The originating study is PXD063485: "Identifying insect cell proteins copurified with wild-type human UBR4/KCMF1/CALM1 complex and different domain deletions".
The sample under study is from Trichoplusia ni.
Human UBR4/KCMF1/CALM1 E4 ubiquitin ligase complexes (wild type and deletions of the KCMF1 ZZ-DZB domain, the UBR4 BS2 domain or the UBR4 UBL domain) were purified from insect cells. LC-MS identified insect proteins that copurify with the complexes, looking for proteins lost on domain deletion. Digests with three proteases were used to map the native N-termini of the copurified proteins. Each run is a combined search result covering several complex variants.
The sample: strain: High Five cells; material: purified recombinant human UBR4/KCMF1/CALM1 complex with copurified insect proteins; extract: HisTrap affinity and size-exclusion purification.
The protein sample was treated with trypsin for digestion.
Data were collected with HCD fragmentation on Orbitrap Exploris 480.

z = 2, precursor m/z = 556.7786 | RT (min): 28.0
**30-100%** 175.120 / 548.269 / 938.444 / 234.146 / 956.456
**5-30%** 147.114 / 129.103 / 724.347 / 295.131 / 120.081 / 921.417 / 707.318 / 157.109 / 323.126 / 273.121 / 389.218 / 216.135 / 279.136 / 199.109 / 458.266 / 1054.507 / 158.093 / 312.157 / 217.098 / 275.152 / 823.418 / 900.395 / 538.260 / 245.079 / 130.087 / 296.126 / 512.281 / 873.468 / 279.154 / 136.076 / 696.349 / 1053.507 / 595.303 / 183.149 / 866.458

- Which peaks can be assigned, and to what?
  y1 at 175.120, y3 at 389.218, y7 at 956.456, b4 at 595.303, b5 at 724.347, b6 at 823.418, b7 at 938.444, y1-18 at 157.109, y1-17 at 158.093, y2-17 at 273.121, b5-17 at 707.318, b7-17 at 921.417, a5 at 696.349, precursor-17^2+ at 548.269, Imm-F at 120.081, Imm-Y at 136.076

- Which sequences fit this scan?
  RYQFEVDR
Posterior probability: 98%

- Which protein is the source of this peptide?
  Kinesin-like protein (LOC113504608, A0A7E5WR31), residues 899 to 906.